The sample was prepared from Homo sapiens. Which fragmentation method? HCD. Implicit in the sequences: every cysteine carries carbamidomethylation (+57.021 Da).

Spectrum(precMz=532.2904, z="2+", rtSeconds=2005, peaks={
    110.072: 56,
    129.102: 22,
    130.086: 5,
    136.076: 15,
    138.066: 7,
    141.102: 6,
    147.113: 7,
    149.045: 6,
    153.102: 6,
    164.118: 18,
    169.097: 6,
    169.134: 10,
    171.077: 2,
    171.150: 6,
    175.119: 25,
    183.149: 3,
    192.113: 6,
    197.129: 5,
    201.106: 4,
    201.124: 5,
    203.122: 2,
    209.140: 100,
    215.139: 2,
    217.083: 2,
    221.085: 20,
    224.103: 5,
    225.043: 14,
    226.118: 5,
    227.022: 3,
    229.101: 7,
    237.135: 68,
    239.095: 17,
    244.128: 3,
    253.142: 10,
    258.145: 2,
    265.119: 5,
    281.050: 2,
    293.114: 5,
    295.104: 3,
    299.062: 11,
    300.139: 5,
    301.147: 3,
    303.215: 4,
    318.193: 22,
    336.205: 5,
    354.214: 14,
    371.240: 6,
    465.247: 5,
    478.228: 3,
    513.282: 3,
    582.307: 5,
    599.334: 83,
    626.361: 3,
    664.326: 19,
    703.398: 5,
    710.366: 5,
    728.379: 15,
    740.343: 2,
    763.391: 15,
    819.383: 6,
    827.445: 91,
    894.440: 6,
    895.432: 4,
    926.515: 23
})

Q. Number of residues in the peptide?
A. Residue count: 9.

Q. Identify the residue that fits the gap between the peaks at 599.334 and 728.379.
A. Gap 129.045: glutamate (E), residue mass 129.043.

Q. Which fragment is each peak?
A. {"imm. H": 110.072, "int(PV-CO)": 169.134, "y1": 175.119, "int(PV)": 197.129, "int(PM-CO)": 201.106, "a2": 209.140, "int(PM)": 229.101, "b2": 237.135, "b3-H2O": 318.193, "b3": 336.205, "y3-NH3": 354.214, "y3": 371.240, "b4": 465.247, "y5-NH3": 582.307, "y5": 599.334, "y6-H2O": 710.366, "y6": 728.379, "y7": 827.445, "y8": 926.515}

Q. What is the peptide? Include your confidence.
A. HVVEPMPVR
Certainty: very high, 99%

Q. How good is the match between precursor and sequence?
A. Compared with the calculated m/z (532.2895), the error amounts to +1.7 ppm.

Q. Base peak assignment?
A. The ion observed at m/z 209.140 is a2. It represents the first 2 residues (HV), charge 1+, minus CO.

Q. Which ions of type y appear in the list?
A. y1, y3, y5, y6, y7 and y8.